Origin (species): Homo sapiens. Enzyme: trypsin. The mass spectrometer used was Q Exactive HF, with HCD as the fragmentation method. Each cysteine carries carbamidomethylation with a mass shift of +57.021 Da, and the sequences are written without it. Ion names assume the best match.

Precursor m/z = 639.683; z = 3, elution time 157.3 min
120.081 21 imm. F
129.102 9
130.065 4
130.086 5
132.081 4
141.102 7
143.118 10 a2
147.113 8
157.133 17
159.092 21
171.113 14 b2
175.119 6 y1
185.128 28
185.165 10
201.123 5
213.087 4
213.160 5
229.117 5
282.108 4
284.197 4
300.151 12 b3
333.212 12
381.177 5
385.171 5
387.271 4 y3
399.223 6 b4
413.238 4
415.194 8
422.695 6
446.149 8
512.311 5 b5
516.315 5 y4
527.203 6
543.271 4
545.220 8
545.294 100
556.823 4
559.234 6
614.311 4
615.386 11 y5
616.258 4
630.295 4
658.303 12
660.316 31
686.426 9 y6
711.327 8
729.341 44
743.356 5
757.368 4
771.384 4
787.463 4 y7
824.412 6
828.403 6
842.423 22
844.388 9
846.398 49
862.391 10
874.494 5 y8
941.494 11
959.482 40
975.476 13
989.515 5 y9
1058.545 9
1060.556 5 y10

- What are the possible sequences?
  * VAEVIFPTADSTAVELVR	99%

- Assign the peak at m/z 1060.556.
  The peak at m/z 1060.556 is the ion y10, which here means the last 10 residues (ADSTAVELVR), charge 1+.

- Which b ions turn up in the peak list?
  b2, b3, b4 and b5.

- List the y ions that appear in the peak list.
  y1, y3, y4, y5, y6, y7, y8, y9 and y10.

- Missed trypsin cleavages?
  No.